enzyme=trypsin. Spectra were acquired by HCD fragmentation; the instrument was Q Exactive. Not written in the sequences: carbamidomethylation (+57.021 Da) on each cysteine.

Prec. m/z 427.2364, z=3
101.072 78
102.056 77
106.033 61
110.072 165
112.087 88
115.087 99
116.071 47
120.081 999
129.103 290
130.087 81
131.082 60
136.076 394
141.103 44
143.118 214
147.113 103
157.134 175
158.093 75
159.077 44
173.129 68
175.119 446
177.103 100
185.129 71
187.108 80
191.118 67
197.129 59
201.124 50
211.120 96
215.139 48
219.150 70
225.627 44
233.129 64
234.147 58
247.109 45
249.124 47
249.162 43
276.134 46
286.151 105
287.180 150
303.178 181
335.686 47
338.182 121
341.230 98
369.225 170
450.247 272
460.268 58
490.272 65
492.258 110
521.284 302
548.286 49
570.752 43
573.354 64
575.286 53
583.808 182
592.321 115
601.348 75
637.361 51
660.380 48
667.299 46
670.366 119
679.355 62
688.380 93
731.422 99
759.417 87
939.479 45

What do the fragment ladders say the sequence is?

From precursor m/z 427.2364 and charge 3+, the neutral mass comes to 1278.687 Da.

y series, reading in from the C-terminus, initial value water plus a proton (19.018):
y1 175.119: +156.101 = R
y2 303.178: +128.059 = Q
y3 450.247: +147.069 = F
y4 521.284: +71.037 = A
y5 592.321: +71.037 = A
y6 679.355: +87.034 = S
y8 939.479: +260.124 = possibly L/I + M(+15.99), or P + Y
MH+ - last y ion: 340.22 = an unresolved gap

b-ion series, N-terminus onward, starting at 1.007 (a proton):
b2 185.129: +184.122 = possibly A + L/I
b3 341.230: +156.101 = R
b5 601.348: +260.118 = possibly L/I + M(+15.99), or P + Y
b6 688.380: +87.032 = S
b7 759.417: +71.037 = A

What the steps support is <gap 184.122>R<gap 260.118>SAAFQR; they leave the rest open.

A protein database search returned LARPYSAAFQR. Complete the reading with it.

- LA: calculated 184.121, observed 184.122
- PY: calculated 260.116, observed 260.118
Peptide mass: 1278.683 Da (calculated).

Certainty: almost certain
Peak identities:
175.119 → y1
303.178 → y2
450.247 → y3
225.627 → y3²⁺
521.284 → y4
592.321 → y5
679.355 → y6
939.479 → y8
548.286 → y9²⁺
583.808 → y10²⁺
185.129 → b2
341.230 → b3
601.348 → b5
688.380 → b6
759.417 → b7
158.093 → y1-NH3
286.151 → y2-NH3
670.366 → b6-H2O
335.686 → b6-H2O²⁺
157.134 → a2
573.354 → a5
660.380 → a6
731.422 → a7
131.082 → int SA-CO
159.077 → int SA
276.134 → int FQ
101.072 → imm(Q)
112.087 → imm(R-NH3)
120.081 → imm(F)
136.076 → imm(Y)